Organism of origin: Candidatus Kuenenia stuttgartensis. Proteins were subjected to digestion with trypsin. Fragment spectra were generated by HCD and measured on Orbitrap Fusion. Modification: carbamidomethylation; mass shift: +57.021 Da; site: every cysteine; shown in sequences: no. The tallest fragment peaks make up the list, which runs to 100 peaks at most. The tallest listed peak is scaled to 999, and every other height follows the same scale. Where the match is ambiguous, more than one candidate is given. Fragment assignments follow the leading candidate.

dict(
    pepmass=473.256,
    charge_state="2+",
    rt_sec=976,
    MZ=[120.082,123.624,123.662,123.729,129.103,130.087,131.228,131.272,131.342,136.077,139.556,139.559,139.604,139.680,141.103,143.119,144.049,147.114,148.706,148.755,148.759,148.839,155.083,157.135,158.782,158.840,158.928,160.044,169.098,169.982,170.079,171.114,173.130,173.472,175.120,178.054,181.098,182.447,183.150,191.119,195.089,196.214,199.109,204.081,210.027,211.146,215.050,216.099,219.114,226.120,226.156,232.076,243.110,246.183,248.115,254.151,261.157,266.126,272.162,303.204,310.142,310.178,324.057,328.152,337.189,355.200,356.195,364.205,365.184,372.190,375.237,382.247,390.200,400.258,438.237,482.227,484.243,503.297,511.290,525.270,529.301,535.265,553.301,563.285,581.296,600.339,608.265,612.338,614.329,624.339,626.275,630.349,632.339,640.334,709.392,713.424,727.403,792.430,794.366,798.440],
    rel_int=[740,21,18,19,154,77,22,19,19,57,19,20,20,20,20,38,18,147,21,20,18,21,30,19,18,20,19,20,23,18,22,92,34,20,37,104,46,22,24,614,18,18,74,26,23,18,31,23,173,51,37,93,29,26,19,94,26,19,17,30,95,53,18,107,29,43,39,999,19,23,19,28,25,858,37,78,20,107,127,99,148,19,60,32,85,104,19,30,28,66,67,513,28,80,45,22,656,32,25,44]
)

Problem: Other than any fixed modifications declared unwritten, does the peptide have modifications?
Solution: No, none to report.

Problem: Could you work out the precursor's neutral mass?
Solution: 944.497 Da = 2 × (m/z − 1.00728).

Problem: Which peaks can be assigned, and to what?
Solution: [(147.11, "y1 +K"), (246.18, "y2 +V"), (303.20, "y3 +G"), (400.26, "y4 +P"), (529.30, "y5 +E"), (630.35, "y6 +T"), (727.40, "y7 +P"), (364.21, "y7^2"), (798.44, "y8 +A"), (219.11, "b2 +FA"), (129.10, "y1-18"), (130.09, "y1-17"), (382.25, "y4-18"), (511.29, "y5-18"), (612.34, "y6-18"), (709.39, "y7-18"), (355.20, "y7-18^2"), (191.12, "a2"), (141.10, "int. AP-28"), (155.08, "int. PG"), (169.10, "int. AP"), (171.11, "int. PT-28"), (181.10, "int. PT-18"), (199.11, "int. PT"), (254.15, "int. PGV"), (310.14, "int. PTE-18"), (328.15, "int. PTE"), (482.23, "int. PTEPG"), (581.30, "int. PTEPGV"), (120.08, "imm(F)")]

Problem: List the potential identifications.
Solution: FAPTEPGVK
Estimated probability: 99%

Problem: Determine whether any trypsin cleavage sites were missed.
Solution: Missed sites: 0.

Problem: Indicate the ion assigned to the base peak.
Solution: The m/z 364.205 peak is y7^2, meaning the last 7 residues (PTEPGVK), charge 2+.

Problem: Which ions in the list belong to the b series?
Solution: b2.